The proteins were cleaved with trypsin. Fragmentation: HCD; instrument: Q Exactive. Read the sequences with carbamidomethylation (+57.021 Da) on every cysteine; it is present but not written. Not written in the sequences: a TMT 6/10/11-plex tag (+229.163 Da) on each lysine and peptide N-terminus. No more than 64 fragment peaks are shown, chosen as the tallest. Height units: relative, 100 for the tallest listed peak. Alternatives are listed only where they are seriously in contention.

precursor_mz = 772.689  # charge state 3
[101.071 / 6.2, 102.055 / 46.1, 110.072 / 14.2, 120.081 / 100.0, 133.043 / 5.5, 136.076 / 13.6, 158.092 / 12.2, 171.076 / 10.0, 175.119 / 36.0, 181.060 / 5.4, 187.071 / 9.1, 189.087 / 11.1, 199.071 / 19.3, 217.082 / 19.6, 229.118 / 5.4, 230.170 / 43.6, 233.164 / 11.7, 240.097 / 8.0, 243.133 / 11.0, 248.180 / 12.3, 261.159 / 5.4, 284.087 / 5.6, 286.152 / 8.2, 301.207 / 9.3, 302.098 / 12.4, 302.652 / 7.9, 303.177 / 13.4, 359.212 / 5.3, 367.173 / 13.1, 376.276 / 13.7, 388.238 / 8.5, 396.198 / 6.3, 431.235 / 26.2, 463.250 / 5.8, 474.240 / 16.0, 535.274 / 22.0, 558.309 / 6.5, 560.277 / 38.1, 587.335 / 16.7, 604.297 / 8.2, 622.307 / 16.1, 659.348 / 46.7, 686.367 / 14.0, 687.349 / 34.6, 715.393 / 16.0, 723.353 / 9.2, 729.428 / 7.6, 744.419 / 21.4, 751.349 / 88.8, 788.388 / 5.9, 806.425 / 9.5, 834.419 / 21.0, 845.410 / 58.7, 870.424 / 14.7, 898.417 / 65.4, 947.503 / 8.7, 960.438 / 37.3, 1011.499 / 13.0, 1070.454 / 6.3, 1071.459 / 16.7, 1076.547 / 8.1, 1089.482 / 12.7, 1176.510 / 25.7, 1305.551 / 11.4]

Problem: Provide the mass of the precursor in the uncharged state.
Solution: A neutral mass of 2315.045 Da follows from (m/z − 1.00728) × 3.

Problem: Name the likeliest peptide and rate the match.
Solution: ASM(ox)SEFLESEDGEVEQQR
Chance of being right: 99%

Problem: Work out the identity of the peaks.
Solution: Q immonium 101.071; E immonium 102.055; F immonium 120.081; y1-NH3 158.092; y1 175.119; int(GE) 187.071; int(SE-CO) 189.087; int(SE-H2O) 199.071; int(SE) 217.082; int(EV) 229.118; whole tag 230.170; int(FL-CO) 233.164; int(LE) 243.133; int(FL) 261.159; int(EDG-H2O) 284.087; y2-NH3 286.152; b1 301.207; int(EDG) 302.098; y2 303.177; b2 388.238; y3 431.235; b3 535.274; b4-CH4SO 558.309; y4 560.277; b4-H2O 604.297; b4 622.307; y5 659.348; b5-CH4SO 687.349; a5 723.353; b5 751.349; y6 788.388; b6-CH4SO 834.419; y7 845.410; a6 870.424; b6 898.417; b7-CH4SO 947.503; y8 960.438; b7 1011.499; b8-CH4SO 1076.547; y9 1089.482; y10 1176.510; y11 1305.551